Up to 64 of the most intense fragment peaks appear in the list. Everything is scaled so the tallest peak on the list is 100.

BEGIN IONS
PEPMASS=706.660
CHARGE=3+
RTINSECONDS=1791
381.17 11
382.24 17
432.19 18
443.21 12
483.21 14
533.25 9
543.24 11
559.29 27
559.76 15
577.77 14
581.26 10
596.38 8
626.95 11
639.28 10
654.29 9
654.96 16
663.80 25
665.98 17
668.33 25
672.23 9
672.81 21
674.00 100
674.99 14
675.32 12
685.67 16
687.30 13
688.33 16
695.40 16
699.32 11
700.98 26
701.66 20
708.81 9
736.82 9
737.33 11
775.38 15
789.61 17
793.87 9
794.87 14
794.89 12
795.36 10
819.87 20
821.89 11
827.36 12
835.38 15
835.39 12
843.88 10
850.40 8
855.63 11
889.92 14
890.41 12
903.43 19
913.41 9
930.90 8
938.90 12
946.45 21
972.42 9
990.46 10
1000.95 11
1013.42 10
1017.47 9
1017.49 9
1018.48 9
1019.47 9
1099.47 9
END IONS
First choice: KLS[+79.9663]AELAGNHNQELTPC[+57.0215]R
Conf.: 0.99
PTMs: phosphorylation on S3 and carbamidomethylation on C17
Formula: C84H141N28O32PS
Calculated monoisotopic mass: 2116.9725 Da
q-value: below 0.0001
Protein match: Potassium channel subfamily K member 2 (KCNK2, O95069)
Protein positions: 364-381
Protein's organism: Homo sapiens
Stretches of unproven order: K1-L2, S3-A4, E5-G8, P16-C17
Ion assignments:
382.24	b(4)-H3PO4
432.19	y(3)
443.21	y(7)-H2O++
533.25	y(4)
559.29	b(11)-H3PO4++
577.77	y(9)++
654.29	y(11)-H2O++
663.80	b(12)-NH3++
674.00	p-H3PO4+++
695.40	b(7)-H3PO4
700.98	p-NH3+++
736.82	b(13)++
775.38	y(6)
794.89	b(15)-H3PO4++
819.87	y(14)++
835.38	b(15)-NH3++
843.88	b(15)++
850.40	b(8)
889.92	y(16)-H3PO4++
903.43	y(7)
938.90	y(16)++
946.45	b(9)-H2O
972.42	b(17)++
1017.47	y(8)
1018.48	y(8) isotope

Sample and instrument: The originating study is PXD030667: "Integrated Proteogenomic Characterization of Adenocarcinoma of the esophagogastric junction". Source species: Homo sapiens. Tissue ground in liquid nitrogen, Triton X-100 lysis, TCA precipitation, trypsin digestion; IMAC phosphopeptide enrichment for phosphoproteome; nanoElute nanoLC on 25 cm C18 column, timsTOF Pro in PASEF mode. The peptides result from digestion with trypsin.